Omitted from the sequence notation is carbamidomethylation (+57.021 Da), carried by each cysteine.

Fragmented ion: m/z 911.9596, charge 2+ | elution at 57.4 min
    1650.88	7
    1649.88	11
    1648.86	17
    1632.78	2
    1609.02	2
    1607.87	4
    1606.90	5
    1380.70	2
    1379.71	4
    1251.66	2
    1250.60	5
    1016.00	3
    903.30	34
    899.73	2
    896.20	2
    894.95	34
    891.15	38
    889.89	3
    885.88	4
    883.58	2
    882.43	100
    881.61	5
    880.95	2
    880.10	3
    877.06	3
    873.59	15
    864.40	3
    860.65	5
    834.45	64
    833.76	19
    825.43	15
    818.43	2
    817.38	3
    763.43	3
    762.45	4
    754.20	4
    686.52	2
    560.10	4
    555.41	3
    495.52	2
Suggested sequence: VAELYEEEMRELRR (secure, 99%)
Modified residues: none | Molecular formula: C77H127N23O26S | Theoretical neutral mass: 1821.9043 Da | Matched intensity: 35% | Cleavages seen: 6 of 13 | From protein: Desmin (Des, P31001) | Residues: 150-163 | Neutral mass: 1821.905 Da
Peaks accounted for: 834.45 b7; 903.30 precursor-H2O++; 1648.86 b13; 1649.88 b13 13C; 1250.60 b10; 860.65 y6; 762.45 y11++; 1379.71 b11; 817.38 b7-NH3; 555.41 y4-H2O; 1380.70 b11 13C; 1251.66 b10 13C; 495.52 y7++

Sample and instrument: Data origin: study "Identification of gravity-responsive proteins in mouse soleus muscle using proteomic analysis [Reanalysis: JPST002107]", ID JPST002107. Organism: Mus musculus. enzyme=trypsin. Instrument | LTQ Orbitrap Elite. Fragment tolerance: 0.5 m/z.